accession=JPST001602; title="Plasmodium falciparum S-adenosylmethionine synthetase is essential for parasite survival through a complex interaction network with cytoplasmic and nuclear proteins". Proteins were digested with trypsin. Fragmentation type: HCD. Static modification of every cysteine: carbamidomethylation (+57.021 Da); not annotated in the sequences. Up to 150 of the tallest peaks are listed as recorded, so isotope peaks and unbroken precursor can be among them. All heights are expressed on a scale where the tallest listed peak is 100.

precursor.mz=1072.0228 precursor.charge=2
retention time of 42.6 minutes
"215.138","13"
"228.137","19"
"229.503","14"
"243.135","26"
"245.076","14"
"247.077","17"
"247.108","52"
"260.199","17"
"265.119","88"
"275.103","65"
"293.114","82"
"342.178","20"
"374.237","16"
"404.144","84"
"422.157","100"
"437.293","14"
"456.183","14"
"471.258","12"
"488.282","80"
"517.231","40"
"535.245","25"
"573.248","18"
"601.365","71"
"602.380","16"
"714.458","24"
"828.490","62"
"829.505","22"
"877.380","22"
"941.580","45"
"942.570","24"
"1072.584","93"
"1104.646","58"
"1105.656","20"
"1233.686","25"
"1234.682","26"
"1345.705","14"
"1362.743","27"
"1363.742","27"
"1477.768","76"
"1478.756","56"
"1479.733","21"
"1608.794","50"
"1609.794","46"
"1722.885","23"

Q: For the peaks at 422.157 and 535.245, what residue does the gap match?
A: The gap amounts to 113.088; the matching residue is leucine or isoleucine (L/I) at residue mass 113.084.

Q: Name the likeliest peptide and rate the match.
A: EYELMDEEYLNIINNIK (prob. 99%)

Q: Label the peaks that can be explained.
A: 260.199: y2 | 374.237: y3 | 488.282: y4 | 601.365: y5 | 714.458: y6 | 828.490: y7 | 941.580: y8 | 1104.646: y9 | 1233.686: y10 | 1362.743: y11 | 1477.768: y12 | 1608.794: y13 | 293.114: b2 | 422.157: b3 | 535.245: b4 | 471.258: y4-17 | 1345.705: y11-17 | 275.103: b2-18 | 404.144: b3-18 | 517.231: b4-18 | 265.119: a2 | 215.138: internal-EL-28 | 228.137: internal-LN | 243.135: internal-EL | 245.076: internal-DE | 247.077: internal-MD | 342.178: internal-INN | 1105.656: y9 M+1 | 1234.682: y10 M+1 | 1363.742: y11 M+1 | 1609.794: y13 M+1

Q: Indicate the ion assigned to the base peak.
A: The identity of the m/z 422.157 peak is b3: the first 3 residues (EYE), charge 1+.

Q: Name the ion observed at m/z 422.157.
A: The peak at m/z 422.157 is the ion b3, which here means the first 3 residues (EYE), charge 1+.

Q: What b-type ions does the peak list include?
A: b2, b3 and b4.